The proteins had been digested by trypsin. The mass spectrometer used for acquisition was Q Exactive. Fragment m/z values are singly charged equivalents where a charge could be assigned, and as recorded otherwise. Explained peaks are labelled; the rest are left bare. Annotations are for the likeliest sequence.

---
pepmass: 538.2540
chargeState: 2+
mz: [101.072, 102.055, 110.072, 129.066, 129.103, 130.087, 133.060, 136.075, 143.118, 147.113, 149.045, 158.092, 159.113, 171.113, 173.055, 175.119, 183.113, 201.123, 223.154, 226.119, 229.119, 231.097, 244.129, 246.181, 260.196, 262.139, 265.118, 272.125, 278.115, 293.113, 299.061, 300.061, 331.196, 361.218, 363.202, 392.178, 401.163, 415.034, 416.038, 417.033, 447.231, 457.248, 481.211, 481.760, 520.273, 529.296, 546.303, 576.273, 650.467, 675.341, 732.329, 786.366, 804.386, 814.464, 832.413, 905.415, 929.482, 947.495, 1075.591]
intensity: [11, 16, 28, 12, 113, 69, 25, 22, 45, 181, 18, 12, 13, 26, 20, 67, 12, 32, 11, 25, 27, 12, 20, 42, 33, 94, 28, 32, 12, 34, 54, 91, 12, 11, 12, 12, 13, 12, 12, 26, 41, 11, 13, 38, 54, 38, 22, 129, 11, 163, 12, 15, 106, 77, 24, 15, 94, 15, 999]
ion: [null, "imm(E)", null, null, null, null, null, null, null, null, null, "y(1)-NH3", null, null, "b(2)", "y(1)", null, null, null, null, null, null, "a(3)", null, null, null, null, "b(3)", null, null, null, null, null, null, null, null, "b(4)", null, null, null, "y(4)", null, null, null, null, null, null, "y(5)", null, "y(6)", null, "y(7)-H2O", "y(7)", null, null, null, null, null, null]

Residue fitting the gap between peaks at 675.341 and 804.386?
Difference 129.045, in line with glutamate (E) (residue mass 129.043).

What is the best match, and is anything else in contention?
GDVEVENSAR
Probability correct: 99%